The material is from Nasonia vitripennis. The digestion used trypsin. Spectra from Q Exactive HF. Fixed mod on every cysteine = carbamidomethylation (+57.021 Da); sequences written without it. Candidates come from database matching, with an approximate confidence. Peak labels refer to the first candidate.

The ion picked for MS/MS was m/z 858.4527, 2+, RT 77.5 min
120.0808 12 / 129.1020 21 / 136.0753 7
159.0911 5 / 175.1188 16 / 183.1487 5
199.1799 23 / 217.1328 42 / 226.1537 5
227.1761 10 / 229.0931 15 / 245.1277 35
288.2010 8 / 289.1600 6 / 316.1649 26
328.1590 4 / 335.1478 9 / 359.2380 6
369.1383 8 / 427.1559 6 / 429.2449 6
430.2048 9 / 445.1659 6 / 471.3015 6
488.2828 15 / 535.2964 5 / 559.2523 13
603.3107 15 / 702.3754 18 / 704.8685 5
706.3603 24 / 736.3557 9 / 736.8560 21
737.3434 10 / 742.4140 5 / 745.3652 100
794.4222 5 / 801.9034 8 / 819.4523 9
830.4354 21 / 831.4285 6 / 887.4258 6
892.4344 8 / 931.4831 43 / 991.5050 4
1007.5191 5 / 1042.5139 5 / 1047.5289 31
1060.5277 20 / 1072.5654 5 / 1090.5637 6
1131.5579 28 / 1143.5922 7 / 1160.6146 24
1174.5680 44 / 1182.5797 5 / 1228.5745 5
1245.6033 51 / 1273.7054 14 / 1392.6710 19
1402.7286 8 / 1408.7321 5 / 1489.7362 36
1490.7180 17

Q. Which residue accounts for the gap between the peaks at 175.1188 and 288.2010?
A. The gap equals 113.0822 and corresponds to leucine or isoleucine (L/I), which has a residue mass of 113.0841.

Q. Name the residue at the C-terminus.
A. R, that is, arginine.

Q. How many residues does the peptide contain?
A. 15 residues long.

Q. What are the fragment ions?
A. 120.08 -> immonium F; 175.12 -> y1; 199.18 -> a2; 217.13 -> internal PF-CO; 227.18 -> b2; 245.13 -> internal PF; 288.20 -> y2; 316.16 -> internal PFA; 359.24 -> y3; 430.20 -> internal PFAN; 471.30 -> b4; 488.28 -> y4; 559.25 -> internal PFANE; 603.31 -> y5; 702.38 -> y6; 736.36 -> y13-H2O 2+; 736.86 -> y13-NH3 2+; 745.37 -> y13 2+; 801.90 -> y14 2+; 830.44 -> y7; 931.48 -> y8; 1042.51 -> y9-H2O; 1060.53 -> y9; 1174.57 -> y10; 1228.57 -> y11-NH3; 1245.60 -> y11; 1392.67 -> y12; 1489.74 -> y13

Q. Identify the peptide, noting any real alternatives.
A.
- LLPFANETQVDEALR (0.99)